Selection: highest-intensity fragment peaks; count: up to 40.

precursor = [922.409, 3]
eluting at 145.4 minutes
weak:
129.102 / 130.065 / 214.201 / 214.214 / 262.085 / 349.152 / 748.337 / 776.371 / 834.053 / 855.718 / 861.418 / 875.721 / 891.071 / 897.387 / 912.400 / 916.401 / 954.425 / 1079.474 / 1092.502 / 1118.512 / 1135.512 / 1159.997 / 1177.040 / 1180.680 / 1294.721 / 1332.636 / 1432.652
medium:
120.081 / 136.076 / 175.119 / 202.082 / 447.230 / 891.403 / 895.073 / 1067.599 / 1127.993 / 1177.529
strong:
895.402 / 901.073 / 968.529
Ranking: no confident match
Observed mass: 2764.205 Da

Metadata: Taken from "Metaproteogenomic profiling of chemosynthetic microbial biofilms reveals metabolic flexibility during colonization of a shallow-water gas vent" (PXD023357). Recorded for this sample: organism: microbial mat metagenome (Epsilon- and Gammaproteobacteria); material: filamentous microbial biofilm; setting: shallow-water marine gas vent, about 3 m depth; extract: total protein, Laemmli buffer and urea, in-gel trypsin digest; method: label-free nanoLC-MS/MS, C18, Q Exactive HF, data-dependent acquisition. Proteins were digested with trypsin.